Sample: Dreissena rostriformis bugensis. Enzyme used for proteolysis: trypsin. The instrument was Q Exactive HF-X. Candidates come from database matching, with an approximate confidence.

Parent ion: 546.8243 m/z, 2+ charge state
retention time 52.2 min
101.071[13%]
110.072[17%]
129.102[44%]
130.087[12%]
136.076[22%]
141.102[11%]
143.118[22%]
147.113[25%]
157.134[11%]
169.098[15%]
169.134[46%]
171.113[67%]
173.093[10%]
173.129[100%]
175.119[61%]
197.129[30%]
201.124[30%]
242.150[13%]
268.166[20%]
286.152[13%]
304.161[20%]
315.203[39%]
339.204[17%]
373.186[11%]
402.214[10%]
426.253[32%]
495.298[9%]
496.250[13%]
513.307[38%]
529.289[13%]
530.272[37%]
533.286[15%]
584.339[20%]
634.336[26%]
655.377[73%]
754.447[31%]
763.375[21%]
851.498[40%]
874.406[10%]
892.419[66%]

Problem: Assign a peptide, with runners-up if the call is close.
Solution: VAAPVAAPTPAK (0.99)

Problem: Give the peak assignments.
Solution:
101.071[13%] [n/a]
110.072[17%] [n/a]
129.102[44%] [y1-H2O]
130.087[12%] [y1-NH3]
136.076[22%] [n/a]
141.102[11%] [AP-CO internal]
143.118[22%] [a2]
147.113[25%] [y1]
157.134[11%] [n/a]
169.098[15%] [AP internal]
169.134[46%] [PV-CO internal]
171.113[67%] [b2]
173.093[10%] [n/a]
173.129[100%] [n/a]
175.119[61%] [n/a]
197.129[30%] [PV internal]
201.124[30%] [y2-NH3]
242.150[13%] [b3]
268.166[20%] [APV internal]
286.152[13%] [n/a]
304.161[20%] [n/a]
315.203[39%] [y3]
339.204[17%] [b4]
373.186[11%] [n/a]
402.214[10%] [n/a]
426.253[32%] [y9²⁺]
495.298[9%] [y5-H2O]
496.250[13%] [n/a]
513.307[38%] [y5]
529.289[13%] [n/a]
530.272[37%] [n/a]
533.286[15%] [n/a]
584.339[20%] [y6]
634.336[26%] [n/a]
655.377[73%] [y7]
754.447[31%] [y8]
763.375[21%] [n/a]
851.498[40%] [y9]
874.406[10%] [n/a]
892.419[66%] [n/a]

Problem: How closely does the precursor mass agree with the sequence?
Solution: Computed m/z 546.8242, giving +0.1 ppm error.

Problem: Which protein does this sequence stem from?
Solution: H15 domain-containing protein (DPMN_191153, A0A9D3XZ11, Dreissena polymorpha), residues 6 to 17 (other genes whose proteins hold it: 4).

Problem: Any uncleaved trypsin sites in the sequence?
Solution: Missed cleavages: none.